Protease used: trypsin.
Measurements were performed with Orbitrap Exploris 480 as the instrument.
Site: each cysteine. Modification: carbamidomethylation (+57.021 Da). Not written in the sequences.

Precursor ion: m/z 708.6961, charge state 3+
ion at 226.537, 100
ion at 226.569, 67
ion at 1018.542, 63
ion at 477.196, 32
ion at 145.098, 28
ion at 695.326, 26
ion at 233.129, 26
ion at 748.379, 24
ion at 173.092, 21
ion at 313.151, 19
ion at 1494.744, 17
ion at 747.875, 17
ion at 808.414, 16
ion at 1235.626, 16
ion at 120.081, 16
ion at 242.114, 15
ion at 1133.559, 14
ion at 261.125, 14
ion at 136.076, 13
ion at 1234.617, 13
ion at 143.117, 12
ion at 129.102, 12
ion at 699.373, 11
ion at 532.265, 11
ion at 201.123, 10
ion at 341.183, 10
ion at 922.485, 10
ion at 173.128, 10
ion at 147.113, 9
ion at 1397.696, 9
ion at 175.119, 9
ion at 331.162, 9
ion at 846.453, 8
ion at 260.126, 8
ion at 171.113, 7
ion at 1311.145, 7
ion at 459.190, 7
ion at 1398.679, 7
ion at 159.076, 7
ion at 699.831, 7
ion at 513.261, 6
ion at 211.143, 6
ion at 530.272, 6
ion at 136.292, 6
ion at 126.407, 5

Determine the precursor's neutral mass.
Evaluating 3 × (m/z − 1.00728) gives 2123.066 Da.

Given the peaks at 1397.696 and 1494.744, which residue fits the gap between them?
Gap 97.048: proline (P), residue mass 97.053.

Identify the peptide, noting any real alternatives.
TASAVTVPYTDPLIYYHGR
Match probability: 99%

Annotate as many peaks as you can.
| m/z | ion |
|---|---|
| 136.08 | imm Y |
| 143.12 | internal AV-CO |
| 145.10 | a2 |
| 159.08 | internal AS |
| 171.11 | internal AV |
| 173.09 | b2 |
| 173.13 | internal VT-CO |
| 175.12 | y1 |
| 201.12 | internal VT |
| 211.14 | internal PL |
| 233.13 | internal PY-CO |
| 242.11 | b3-H2O |
| 260.13 | b3 |
| 261.13 | internal PY |
| 313.15 | b4-H2O |
| 331.16 | b4 |
| 477.20 | internal PYTD |
| 513.26 | b6-H2O |
| 532.27 | y4 |
| 695.33 | y5 |
| 747.88 | y12(2+) |
| 748.38 | y12(2+)+i |
| 808.41 | y6 |
| 1018.54 | y8 |
| 1133.56 | y9 |
| 1234.62 | y10 |
| 1235.63 | y10+i |
| 1397.70 | y11 |
| 1494.74 | y12 |